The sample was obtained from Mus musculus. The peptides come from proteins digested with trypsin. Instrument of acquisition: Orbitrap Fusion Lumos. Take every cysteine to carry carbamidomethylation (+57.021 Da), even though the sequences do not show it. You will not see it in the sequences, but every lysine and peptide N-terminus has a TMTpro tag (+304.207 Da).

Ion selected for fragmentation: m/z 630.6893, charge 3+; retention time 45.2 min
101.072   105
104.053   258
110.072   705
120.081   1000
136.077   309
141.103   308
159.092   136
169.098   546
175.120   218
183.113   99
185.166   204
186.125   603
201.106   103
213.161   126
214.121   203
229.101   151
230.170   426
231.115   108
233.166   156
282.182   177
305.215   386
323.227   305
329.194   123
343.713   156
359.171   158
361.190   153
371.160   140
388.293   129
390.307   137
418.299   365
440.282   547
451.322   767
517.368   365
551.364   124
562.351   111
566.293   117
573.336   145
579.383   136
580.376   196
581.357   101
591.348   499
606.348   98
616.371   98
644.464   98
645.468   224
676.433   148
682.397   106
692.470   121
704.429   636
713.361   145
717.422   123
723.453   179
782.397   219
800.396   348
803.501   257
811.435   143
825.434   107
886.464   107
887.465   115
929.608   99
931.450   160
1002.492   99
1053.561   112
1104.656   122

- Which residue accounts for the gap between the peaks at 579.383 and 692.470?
  Delta = 113.087; match: leucine or isoleucine (L/I) (residue mass 113.084).

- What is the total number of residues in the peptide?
  The peptide is 11 residues long.

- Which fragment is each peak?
  imm(F) (120.081), y1 (451.322), intact tag (305.215), b4 (800.396), imm(M) (104.053), b4-H2O (782.397), internal-PAL (282.182), b5 (931.450), b3 (713.361), y2 (579.383), y3 (692.470), b2 (566.293), y2-NH3 (562.351), imm(Q) (101.072)

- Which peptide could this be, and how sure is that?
  TCFSMVPALQK
Est. probability: 99%
Other candidates: none in contention

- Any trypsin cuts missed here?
  No missed cleavages.

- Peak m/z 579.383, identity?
  At m/z 579.383 the ion is y2, which denotes the last 2 residues (QK), charge 1+.

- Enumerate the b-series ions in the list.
  b2, b3, b4 and b5.

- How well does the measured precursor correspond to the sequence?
  The calculated m/z comes out at 630.6873, for an error of +3.2 ppm.